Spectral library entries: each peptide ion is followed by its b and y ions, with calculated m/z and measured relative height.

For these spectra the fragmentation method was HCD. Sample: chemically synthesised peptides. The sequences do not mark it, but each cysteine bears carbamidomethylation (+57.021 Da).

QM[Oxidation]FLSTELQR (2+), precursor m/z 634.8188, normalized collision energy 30
175.1190 130 y1
276.1013 120 b2
303.1775 60 y2
416.2616 110 y3
423.1697 40 b3
536.2537 10 b4
545.3042 100 y4
646.3519 310 y5
733.3839 999 y6
846.4680 330 y7
993.5364 609 y8

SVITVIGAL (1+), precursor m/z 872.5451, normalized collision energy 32
132.1019 55 y1
187.1077 555 b2
203.1390 111 y2
260.1605 139 y3
300.1918 500 b3
373.2445 250 y4
401.2395 999 b4
472.3130 250 y5
500.3079 416 b5
573.3607 28 y6
613.3920 83 b6
670.4134 111 b7
741.4505 55 b8

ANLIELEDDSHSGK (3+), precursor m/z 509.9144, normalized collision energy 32
147.1128 40 y1
186.0873 999 b2
204.1343 80 y2
258.1323 30 y5^2
291.1663 210 y3
299.1714 340 b3
315.6457 40 y6^2
373.1592 60 y7^2
412.2554 20 b4
428.2252 110 y4
437.6805 90 y8^2
494.2225 220 y9^2
515.2573 180 y5
558.7438 190 y10^2
615.2858 150 y11^2
630.2842 150 y6
671.8279 40 y12^2
745.3111 340 y7
874.3537 400 y8
987.4378 290 y9
1116.4803 210 y10
1229.5645 20 y11

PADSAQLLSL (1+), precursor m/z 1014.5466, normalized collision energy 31
169.0972 80 b2
219.1339 40 y2
284.1241 509 b3
332.2180 10 y3
371.1561 310 b4
442.1932 350 b5
570.2518 999 b6
573.3607 30 y5
683.3359 879 b7
796.4199 240 b8
883.4520 80 b9

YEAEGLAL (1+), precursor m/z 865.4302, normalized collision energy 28
132.1019 10 y1
203.1390 220 y2
293.1132 949 b2
316.2231 40 y3
364.1503 999 b3
373.2445 80 y4
493.1929 370 b4
502.2871 150 y5
550.2144 420 b5
573.3243 170 y6
663.2985 749 b6
734.3356 490 b7

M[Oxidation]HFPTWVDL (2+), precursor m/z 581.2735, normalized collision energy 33
132.1019 509 y1
247.1288 749 y2
285.1016 509 b2
432.1700 999 b3
630.2704 519 b5
816.3497 529 b6
915.4182 220 b7
1030.4451 110 b8

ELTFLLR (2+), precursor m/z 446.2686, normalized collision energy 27
175.1190 240 y1
243.1339 130 b2
274.6814 60 y4^2
288.2030 509 y2
325.2052 110 y5^2
344.1816 20 b3
401.2871 999 y3
548.3555 659 y4
649.4032 959 y5
762.4872 30 y6

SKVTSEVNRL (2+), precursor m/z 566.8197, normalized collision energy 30
132.1019 10 y1
216.1343 619 b2
288.2030 20 y2
315.2027 380 b3
402.2459 50 y3
416.2504 90 b4
501.2724 30 b9^2
501.3144 60 y4
503.2824 20 b5
523.3036 100 y9^2
630.3569 120 y5
632.3250 20 b6
717.3890 350 y6
731.3934 20 b7
818.4366 999 y7
917.5051 889 y8